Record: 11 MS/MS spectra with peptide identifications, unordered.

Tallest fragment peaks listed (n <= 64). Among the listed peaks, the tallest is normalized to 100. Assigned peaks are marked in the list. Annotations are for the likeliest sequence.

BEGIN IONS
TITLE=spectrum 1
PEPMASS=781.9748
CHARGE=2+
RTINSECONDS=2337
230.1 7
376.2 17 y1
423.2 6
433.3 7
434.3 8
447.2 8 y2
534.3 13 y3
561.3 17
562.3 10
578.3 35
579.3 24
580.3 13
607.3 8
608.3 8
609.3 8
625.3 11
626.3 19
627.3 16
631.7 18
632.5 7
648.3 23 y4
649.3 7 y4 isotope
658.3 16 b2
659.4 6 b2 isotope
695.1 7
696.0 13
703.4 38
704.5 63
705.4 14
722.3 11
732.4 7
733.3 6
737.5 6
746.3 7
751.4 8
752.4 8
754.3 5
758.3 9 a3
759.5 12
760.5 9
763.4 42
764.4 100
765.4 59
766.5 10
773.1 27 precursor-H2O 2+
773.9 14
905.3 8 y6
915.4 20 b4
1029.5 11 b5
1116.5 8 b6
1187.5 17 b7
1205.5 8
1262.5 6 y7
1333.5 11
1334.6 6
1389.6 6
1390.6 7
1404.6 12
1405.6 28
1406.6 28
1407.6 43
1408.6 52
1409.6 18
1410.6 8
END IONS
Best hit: [TMT6plex]-AK[TMT6plex]QENSAK[TMT6plex] 98%
Elemental formula: C59[13C]12H122N15[15N]3O20
Share of listed intensity explained: 18%
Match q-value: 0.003
Neutral mass: 1561.935 Da

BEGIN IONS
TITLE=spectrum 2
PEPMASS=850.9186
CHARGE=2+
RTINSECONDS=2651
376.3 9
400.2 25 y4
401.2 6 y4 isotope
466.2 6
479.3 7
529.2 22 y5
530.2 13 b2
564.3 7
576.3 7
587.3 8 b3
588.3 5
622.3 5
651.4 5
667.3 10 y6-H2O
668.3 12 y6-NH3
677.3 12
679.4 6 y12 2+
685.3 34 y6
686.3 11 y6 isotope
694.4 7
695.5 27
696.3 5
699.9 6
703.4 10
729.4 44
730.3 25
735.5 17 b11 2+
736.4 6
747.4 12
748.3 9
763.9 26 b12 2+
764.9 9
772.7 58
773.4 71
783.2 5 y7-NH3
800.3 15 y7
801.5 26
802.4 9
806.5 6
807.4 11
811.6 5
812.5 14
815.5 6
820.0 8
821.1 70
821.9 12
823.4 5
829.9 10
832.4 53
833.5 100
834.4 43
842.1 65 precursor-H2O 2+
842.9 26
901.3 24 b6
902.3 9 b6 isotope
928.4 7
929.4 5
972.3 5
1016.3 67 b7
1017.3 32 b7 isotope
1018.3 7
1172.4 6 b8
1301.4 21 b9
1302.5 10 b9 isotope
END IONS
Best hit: [TMT6plex]-NWGGQEDREPAGR 99%
Elemental formula: C68[13C]4H110N23[15N]O24
Share of listed intensity explained: 36%
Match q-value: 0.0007
Neutral mass: 1699.823 Da

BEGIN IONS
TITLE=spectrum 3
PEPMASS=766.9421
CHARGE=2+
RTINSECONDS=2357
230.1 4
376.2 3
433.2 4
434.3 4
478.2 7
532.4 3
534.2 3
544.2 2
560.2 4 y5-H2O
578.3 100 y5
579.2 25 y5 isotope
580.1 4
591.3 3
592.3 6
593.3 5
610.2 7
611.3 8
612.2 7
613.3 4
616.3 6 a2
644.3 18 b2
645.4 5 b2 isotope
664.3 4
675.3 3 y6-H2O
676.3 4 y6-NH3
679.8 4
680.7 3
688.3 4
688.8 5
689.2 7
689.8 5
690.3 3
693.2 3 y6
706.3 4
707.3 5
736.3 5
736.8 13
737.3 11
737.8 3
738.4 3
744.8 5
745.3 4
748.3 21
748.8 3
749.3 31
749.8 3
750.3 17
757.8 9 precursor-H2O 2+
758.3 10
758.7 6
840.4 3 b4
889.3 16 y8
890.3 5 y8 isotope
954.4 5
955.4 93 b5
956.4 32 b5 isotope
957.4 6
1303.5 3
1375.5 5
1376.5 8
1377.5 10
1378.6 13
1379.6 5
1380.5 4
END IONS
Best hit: [TMT6plex]-GK[TMT6plex]PVDSQTSR 90%
Elemental formula: C59[13C]8H115N17[15N]2O21
Share of listed intensity explained: 51%
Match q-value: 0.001
Neutral mass: 1531.870 Da

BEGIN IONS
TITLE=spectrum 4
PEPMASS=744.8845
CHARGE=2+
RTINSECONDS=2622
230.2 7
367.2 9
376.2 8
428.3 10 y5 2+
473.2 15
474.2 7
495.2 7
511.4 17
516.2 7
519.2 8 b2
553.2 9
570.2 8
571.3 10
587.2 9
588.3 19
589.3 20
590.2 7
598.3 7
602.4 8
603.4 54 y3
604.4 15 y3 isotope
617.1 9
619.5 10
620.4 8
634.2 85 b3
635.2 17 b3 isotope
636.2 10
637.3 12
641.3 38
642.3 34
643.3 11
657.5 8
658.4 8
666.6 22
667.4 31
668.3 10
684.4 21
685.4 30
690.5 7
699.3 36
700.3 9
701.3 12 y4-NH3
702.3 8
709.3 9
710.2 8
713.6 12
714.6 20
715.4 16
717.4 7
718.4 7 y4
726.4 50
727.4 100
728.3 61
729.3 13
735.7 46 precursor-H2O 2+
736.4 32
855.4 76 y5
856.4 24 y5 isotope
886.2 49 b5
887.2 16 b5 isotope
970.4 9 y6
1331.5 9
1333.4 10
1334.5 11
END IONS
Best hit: [TMT6plex]-C[Carbamidomethyl]EDHDK[TMT6plex]AR 95%
Elemental formula: C55[13C]8H103N17[15N]2O20S
Share of listed intensity explained: 33%
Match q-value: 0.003
Neutral mass: 1487.754 Da

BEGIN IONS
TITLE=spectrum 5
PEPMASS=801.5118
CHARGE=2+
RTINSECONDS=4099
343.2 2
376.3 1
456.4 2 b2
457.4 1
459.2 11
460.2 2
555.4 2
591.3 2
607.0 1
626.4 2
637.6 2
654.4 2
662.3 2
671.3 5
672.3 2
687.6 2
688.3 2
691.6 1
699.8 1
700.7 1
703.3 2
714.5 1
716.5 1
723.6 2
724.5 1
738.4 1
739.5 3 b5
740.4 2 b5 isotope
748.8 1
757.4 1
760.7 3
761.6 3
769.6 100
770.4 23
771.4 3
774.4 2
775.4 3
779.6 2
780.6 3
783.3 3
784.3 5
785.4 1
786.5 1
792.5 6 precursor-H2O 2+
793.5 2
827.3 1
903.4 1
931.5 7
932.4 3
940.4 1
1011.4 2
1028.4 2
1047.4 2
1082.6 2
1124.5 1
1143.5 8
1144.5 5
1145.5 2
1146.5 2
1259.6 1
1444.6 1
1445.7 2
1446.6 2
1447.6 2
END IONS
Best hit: [TMT6plex]-LIVALM[Oxidation]K[TMT6plex]PSR 90%
Elemental formula: C67[13C]8H134N16[15N]2O17S
Share of listed intensity explained: 5%
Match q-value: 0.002
Neutral mass: 1601.009 Da

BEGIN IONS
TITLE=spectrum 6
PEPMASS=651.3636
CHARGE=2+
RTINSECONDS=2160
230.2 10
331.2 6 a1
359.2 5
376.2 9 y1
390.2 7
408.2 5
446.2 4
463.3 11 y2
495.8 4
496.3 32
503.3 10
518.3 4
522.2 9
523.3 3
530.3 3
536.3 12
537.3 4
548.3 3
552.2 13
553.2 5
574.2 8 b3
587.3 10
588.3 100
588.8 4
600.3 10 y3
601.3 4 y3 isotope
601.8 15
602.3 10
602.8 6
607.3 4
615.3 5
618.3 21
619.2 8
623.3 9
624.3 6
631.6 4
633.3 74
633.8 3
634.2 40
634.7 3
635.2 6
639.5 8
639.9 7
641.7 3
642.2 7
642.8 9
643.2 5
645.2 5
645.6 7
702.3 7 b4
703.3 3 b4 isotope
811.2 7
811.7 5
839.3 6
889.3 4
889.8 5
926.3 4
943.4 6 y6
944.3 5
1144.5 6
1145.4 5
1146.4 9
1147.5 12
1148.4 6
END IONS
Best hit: [TMT6plex]-ESQQHSK[TMT6plex] 90%
Elemental formula: C49[13C]8H94N14[15N]2O18
Share of listed intensity explained: 10%
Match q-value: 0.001
Neutral mass: 1300.713 Da

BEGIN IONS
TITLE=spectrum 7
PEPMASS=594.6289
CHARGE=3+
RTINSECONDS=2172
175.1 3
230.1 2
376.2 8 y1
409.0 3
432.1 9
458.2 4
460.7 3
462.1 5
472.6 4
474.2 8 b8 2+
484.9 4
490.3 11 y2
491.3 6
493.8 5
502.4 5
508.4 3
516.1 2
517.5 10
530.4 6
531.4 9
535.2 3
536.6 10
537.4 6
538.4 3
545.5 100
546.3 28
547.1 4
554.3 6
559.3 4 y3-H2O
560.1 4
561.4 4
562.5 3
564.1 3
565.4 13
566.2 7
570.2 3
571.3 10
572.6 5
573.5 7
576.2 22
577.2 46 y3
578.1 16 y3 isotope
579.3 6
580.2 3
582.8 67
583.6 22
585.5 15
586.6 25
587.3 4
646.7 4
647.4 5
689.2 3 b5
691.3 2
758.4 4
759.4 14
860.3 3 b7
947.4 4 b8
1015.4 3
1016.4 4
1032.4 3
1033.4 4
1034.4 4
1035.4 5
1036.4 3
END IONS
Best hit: [TMT6plex]-GNSSNGNSGSNSNK[TMT6plex] 90%
Elemental formula: C63[13C]8H118N22[15N]2O29
Share of listed intensity explained: 16%
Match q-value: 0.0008
Neutral mass: 1780.865 Da

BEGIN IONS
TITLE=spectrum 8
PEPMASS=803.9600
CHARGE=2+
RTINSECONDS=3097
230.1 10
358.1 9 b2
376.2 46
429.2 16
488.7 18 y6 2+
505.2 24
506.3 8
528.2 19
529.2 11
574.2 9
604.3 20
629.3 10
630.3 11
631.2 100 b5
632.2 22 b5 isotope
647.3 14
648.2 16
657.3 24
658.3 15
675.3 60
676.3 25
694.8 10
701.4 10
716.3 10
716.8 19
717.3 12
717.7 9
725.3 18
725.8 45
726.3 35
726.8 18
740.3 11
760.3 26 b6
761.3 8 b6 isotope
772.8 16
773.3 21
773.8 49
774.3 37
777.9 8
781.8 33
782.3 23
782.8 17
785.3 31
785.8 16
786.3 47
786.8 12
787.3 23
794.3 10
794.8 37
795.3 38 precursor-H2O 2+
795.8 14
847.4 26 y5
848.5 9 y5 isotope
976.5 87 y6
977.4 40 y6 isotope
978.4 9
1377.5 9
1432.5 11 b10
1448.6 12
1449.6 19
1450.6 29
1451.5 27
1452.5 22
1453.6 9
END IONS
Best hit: [TMT6plex]-GAGTDEK[TMT6plex]TLTR 90%
Elemental formula: C62[13C]8H121N17[15N]2O23
Share of listed intensity explained: 27%
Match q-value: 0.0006
Neutral mass: 1605.905 Da

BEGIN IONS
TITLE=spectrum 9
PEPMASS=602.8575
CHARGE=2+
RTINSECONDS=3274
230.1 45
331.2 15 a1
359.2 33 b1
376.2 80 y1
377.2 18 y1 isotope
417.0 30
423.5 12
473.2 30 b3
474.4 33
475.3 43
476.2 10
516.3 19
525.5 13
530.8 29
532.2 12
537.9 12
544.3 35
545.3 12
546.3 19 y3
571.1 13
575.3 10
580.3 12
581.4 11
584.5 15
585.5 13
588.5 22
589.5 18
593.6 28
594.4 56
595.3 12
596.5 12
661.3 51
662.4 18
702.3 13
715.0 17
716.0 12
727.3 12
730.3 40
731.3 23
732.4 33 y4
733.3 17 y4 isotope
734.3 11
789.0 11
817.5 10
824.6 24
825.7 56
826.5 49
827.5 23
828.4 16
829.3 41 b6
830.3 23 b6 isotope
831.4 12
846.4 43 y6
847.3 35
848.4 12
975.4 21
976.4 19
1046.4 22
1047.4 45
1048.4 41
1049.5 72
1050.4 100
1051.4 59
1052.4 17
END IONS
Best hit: [TMT6plex]-EGGWGLK[TMT6plex] 95%
Elemental formula: C50[13C]8H91N11[15N]2O14
Share of listed intensity explained: 20%
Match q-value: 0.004
Neutral mass: 1203.700 Da

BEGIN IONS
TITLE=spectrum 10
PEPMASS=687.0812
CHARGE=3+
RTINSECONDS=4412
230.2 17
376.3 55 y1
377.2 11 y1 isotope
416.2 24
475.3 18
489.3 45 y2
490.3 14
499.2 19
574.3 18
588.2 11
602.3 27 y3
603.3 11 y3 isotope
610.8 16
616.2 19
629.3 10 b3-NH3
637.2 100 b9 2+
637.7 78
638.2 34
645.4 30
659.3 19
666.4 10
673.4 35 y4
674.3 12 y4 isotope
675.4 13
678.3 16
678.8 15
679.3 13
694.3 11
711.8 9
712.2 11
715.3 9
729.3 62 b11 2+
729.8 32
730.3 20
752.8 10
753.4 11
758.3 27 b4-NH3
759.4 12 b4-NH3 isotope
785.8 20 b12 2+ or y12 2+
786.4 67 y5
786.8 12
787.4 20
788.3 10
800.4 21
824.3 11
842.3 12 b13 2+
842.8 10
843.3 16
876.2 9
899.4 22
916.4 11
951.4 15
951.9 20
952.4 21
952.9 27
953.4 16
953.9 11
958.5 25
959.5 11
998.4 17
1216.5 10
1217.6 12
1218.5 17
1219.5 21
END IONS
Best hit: [TMT6plex]-LFREPSQADIALLK[TMT6plex] 99%
Elemental formula: C89[13C]8H161N21[15N]2O25
Share of listed intensity explained: 37%
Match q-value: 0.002
Neutral mass: 2058.222 Da

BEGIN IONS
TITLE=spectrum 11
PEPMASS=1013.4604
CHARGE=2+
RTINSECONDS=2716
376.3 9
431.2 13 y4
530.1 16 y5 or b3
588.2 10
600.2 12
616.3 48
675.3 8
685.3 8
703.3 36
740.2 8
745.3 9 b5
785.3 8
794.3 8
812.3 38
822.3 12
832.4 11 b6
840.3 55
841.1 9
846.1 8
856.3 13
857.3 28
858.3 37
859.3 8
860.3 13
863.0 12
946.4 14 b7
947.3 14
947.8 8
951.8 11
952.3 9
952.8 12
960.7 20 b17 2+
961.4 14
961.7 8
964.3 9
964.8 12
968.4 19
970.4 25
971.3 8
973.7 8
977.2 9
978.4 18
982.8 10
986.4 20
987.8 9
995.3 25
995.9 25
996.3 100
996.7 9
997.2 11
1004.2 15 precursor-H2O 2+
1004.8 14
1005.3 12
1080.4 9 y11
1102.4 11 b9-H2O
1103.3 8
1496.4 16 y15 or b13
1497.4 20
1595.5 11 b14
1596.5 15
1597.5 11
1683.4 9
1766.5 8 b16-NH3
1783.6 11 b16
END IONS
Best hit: [TMT6plex]-AQTTNSNSSSSSDVSTHS 99%
Elemental formula: C75[13C]4H129N24[15N]O37
Share of listed intensity explained: 16%
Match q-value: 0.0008
Neutral mass: 2024.906 Da

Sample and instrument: Organisms in this study: Homo sapiens and Bos taurus. The study maps C-terminal cyclic imide post-translational modifications in proteins and tests whether the E3 ligase adaptor cereblon recognises them as degrons. Proteomes of tissues (red blood cells, bovine lens) and human cell lines were profiled by TMT-labelled quantitative proteomics to see how cereblon regulates these modifications globally. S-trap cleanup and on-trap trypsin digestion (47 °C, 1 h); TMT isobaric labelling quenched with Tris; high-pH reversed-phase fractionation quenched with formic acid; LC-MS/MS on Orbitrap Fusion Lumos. The sample: strain: MM.1S; material: cells. Enzyme: trypsin. Mass spectrometer Orbitrap Fusion Lumos, fragmentation CID. Fragment masses are of low resolution, good to about 0.5 m/z.